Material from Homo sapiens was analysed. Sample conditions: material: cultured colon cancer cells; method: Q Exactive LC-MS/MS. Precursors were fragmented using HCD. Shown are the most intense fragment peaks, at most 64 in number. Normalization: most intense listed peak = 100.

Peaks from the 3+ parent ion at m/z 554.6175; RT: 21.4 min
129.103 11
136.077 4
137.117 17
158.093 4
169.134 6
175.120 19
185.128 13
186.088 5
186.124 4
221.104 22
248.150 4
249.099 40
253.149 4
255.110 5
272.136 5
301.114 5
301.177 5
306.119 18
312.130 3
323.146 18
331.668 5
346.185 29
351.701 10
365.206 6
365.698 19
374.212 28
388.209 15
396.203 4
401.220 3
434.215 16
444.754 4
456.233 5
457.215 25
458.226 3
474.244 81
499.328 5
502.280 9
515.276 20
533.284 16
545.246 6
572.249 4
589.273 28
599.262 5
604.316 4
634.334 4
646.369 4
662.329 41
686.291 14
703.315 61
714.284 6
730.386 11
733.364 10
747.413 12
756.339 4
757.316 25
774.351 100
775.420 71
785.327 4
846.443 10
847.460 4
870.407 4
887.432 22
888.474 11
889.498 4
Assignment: [Gln->pyro-Glu]-QHGKVEIIANDQGNR [0.99]
Modified residues: cyclisation to pyroglutamate on the N-terminus; Formula: C69H112N24O24; Calculated monoisotopic mass: 1660.8281 Da; Error: +1.5 ppm; Order taken from the database: Q1-H2, G13-N14
Ion assignments: 175.12: y1 +R | 346.19: y3 +GN | 474.24: y4 +Q | 589.27: y5 +D | 703.32: y6 +N | 774.35: y7 +A | 887.43: y8 +I | 249.10: b2 +[Gln->pyro-Glu]-QH | 306.12: b3 +G | 434.22: b4 +K | 533.28: b5 +V | 662.33: b6 +E | 331.67: b6^2+ | 775.42: b7 +I | 388.21: b7^2+ | 444.75: b8^2+ +I | 158.09: y1-NH3 | 272.14: y2-NH3 | 456.23: y4-H2O | 457.22: y4-NH3 | 572.25: y5-NH3 | 686.29: y6-NH3 | 756.34: y7-H2O | 757.32: y7-NH3 | 870.41: y8-NH3 | 515.28: b5-H2O | 221.10: a2 | 634.33: a6 | 747.41: a7 | 185.13: int(IA) | 186.09: int(AN) | 186.12: int(GK) | 301.11: int(AND)